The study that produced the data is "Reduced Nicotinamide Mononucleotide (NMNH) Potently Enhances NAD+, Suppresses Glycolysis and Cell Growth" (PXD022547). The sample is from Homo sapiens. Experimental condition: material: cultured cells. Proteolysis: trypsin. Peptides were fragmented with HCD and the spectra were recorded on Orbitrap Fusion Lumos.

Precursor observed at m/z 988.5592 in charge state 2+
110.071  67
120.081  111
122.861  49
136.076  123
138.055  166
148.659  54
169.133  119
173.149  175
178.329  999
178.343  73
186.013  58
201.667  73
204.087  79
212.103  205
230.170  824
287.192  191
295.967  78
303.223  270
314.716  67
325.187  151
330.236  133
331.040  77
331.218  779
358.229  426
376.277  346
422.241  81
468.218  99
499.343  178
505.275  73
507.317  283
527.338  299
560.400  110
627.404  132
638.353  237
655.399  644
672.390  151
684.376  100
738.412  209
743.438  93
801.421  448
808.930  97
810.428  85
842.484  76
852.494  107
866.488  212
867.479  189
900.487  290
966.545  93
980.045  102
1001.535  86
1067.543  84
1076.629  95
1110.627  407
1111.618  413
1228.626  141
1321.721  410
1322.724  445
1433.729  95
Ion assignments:
136.08 → Y immonium
212.10 → int(PN)
230.17 → intact tag
303.22 → a1
325.19 → int(PVQ)
331.22 → b1
376.28 → y1
422.24 → int(PVQP)
499.34 → a3
507.32 → y2
527.34 → b3
627.40 → a4
638.35 → y3
655.40 → b4
684.38 → int(PNPIVY)
801.42 → y4
866.49 → b6
900.49 → y5
980.05 → precursor-NH3++
1076.63 → b8
1110.63 → y7
1321.72 → y9
1322.72 → y9 isotope
Leading candidate: [TMT6plex]-TPVQPNPIVYMMK[TMT6plex] (confidence 0.99)
Elemental formula: C85[13C]8H152N18[15N]2O22S2; Share of listed intensity explained: 58%; Bond coverage: 9 of 12; Stretches of unproven order: P2-V3, P5-N6, P7-I8